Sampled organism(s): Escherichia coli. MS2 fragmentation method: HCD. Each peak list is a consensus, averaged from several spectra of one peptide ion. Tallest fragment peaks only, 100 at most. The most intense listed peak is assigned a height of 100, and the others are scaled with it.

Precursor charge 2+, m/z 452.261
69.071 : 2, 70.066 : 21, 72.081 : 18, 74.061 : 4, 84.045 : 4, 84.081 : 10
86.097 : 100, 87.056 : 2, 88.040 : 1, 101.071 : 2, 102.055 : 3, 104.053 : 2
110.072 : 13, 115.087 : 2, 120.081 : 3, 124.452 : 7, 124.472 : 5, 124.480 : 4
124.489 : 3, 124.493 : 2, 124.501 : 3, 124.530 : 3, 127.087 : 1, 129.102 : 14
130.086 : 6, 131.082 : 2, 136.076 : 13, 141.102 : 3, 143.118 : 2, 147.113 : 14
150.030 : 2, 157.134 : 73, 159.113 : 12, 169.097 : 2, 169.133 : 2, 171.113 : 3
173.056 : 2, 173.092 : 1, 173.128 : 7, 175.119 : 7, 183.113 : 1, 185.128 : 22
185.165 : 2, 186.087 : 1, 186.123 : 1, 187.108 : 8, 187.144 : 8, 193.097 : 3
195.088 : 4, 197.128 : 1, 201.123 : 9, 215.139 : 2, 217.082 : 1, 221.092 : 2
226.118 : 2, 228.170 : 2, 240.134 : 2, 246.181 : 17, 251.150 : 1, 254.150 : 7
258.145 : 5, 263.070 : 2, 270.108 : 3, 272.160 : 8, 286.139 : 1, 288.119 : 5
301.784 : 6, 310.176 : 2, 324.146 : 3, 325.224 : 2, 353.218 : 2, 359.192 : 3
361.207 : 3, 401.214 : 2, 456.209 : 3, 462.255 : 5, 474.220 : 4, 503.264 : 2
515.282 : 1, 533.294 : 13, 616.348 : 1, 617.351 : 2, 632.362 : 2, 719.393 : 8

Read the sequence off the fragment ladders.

Charge 2+ and m/z 452.261 put the neutral mass of the precursor at 902.507 Da.

y ladder from the C-terminus, baseline water + proton = 19.018:
y1 147.113: +128.095 = K
y2 246.181: +99.068 = V
y3 361.207: +115.026 = D
y4 462.255: +101.048 = T
y5 533.294: +71.039 = A
y6 632.362: +99.068 = V
y7 719.393: +87.031 = S
Whole peptide (MH+) minus the last y ion: 184.12 = a gap consistent with A + L/I

The b series is read from the N-terminus and starts from a proton (1.007):
b2 185.128: +184.121 = a gap consistent with A + L/I
b3 272.160: +87.032 = S

The steps fix <gap 184.121>SVATDVK, where a mass stands for residues that they leave open.

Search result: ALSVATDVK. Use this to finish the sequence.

Gap 184.121 -> AL (184.121)
Whole peptide: calculated 902.507 Da, measured 902.507.

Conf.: 0.99
Identified fragments: y1 +K at 147.113 | y2 +V at 246.181 | y3 +D at 361.207 | y4 +T at 462.255 | y5 +A at 533.294 | y6 +V at 632.362 | y7 +S at 719.393 | b2 +AL at 185.128 | b3 +S at 272.160 | y1-H2O at 129.102 | y1-NH3 at 130.086 | y2-H2O at 228.170 | y5-H2O at 515.282 | y5-H2O²⁺ at 258.145 | b3-H2O at 254.150 | b4-H2O at 353.218 | a2 at 157.134 | VA-CO internal at 143.118 | SV-CO internal at 159.113 | SV-H2O internal at 169.097 | VA internal at 171.113 | AT internal at 173.092 | LS-CO internal at 173.128 | LS-H2O internal at 183.113 | SV internal at 187.108 | LS internal at 201.123 | TD internal at 217.082 | ATD-H2O internal at 270.108 | ATD internal at 288.119 | SVAT internal at 359.192 | imm V at 72.081 | imm T at 74.061 | imm K-NH3 at 84.081 | imm L/I at 86.097 | imm D at 88.040